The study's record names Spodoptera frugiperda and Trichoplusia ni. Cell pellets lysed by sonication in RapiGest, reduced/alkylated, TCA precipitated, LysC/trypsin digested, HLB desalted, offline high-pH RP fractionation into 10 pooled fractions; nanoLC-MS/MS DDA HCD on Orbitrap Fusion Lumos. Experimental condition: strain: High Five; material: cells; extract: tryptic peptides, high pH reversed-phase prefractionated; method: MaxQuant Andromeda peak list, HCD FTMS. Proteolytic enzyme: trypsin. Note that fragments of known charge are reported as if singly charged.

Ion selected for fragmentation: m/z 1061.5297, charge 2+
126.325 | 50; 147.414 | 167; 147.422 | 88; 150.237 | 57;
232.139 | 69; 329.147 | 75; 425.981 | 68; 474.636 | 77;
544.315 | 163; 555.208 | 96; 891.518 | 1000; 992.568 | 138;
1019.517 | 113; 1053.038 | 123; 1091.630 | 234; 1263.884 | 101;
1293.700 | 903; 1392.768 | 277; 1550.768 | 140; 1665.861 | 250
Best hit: QAEQDSAVSDVTPHIVNVGR (0.90)
Mods: none | Calculated mass: 2121.0451 Da | Precursor error: -0.1 ppm | Share of listed intensity explained: 76% | Backbone bonds with an ion: 9 of 19 | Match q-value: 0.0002 | Protein: F-actin-capping protein subunit beta (LOC113499105, A0A7E5W3Q6) | Protein positions: 196-215 | Organism: Trichoplusia ni | Order taken from the database: Q1-E3, D5-A7, S9-D10, P13-I15, V16-V18, G19-R20
Assignments: 232.139 (y_2), 329.147 (b_3), 544.315 (y_5), 555.208 (b_5-NH3), 891.518 (y_8), 992.568 (y_9), 1091.630 (y_10), 1293.700 (y_12), 1392.768 (y_13), 1665.861 (y_16)